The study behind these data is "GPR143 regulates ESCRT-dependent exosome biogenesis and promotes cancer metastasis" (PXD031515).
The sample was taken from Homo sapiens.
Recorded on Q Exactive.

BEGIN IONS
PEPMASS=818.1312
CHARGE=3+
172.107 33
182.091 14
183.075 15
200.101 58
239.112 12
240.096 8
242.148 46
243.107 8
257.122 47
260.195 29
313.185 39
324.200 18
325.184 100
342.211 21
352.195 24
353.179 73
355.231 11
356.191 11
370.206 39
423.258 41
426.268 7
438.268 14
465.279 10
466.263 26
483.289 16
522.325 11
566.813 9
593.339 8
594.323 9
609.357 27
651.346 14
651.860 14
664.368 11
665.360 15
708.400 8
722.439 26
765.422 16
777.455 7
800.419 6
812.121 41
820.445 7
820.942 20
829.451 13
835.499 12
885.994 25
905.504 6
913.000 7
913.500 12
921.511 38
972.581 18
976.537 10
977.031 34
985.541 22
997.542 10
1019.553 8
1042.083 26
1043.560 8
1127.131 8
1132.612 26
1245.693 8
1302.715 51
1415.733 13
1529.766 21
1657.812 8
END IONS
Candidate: QAGIIQALQNLGLC(+57.02)HILSVYLK
Estimated confidence: firm, 99%
Theoretical neutral mass: 2451.3672 Da | Matched intensity: 83% | Species: Homo sapiens | Residues the ladder does not order: Q1-A2, H15-I16, L21-K22
Matched peaks: 172.11 a2, 182.09 b2-H2O, 183.08 b2-NH3, 200.10 b2, 239.11 b3-H2O, 240.10 b3-NH3, 242.15 internal IQ, 243.11 internal QN, 257.12 b3, 260.20 y2, 313.19 internal IQA, 342.21 a4, 352.20 b4-H2O, 353.18 b4-NH3, 355.23 internal IIQ, 356.19 internal LQN, 370.21 b4, 423.26 y3, 426.27 internal IIQA, 465.28 b5-H2O, 466.26 b5-NH3, 483.29 b5, 522.33 y4, 566.81 y9++, 593.34 b6-H2O, 594.32 b6-NH3, 609.36 y5, 651.86 y11++, 664.37 b7-H2O, 665.36 b7-NH3, 708.40 y12++, 722.44 y6, 765.42 y13++, 777.46 b8-H2O, 800.42 b15-H2O++, 812.12 precursor-H2O+++, 820.45 y14-H2O++, 820.94 y14-NH3++, 829.45 y14++, 885.99 y15++, 913.00 y16-NH3++, 913.50 b17-H2O++, 921.51 y16++, 972.58 y8, 976.54 y17-H2O++, 977.03 y17-NH3++, 985.54 y17++, 1019.55 b10-H2O, 1042.08 y18++, 1127.13 y20++, 1132.61 y9, 1245.69 y10, 1302.72 y11